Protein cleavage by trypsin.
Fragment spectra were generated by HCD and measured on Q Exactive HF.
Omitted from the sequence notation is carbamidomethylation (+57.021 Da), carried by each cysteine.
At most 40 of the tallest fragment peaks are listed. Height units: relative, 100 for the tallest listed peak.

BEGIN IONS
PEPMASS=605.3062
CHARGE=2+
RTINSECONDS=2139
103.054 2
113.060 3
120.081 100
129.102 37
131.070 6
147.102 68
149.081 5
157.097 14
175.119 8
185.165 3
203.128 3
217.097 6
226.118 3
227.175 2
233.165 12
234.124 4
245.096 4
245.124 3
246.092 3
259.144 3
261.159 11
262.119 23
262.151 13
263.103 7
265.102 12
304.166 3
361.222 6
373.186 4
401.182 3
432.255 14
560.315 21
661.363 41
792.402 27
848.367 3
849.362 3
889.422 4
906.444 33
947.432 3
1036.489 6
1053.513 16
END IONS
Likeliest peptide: GVFNMTQAVSR
Certainty: 0.99
Mods: none
Formula: C51H84N16O16S
Calculated mass: 1208.5972 Da
Precursor error: +0.5 ppm
Intensity explained: 70%
Residues the ladder does not order: G1-V2
Identified fragments: 120.081 [F immonium] | 129.102 [a2] | 157.097 [b2] | 175.119 [y1] | 234.124 [int FN-CO] | 245.124 [y2-NH3] | 246.092 [int NM] | 262.119 [int FN] | 262.151 [y2] | 304.166 [b3] | 361.222 [y3] | 401.182 [b4-NH3] | 432.255 [y4] | 560.315 [y5] | 661.363 [y6] | 792.402 [y7] | 889.422 [y8-NH3] | 906.444 [y8] | 1036.489 [y9-NH3] | 1053.513 [y9]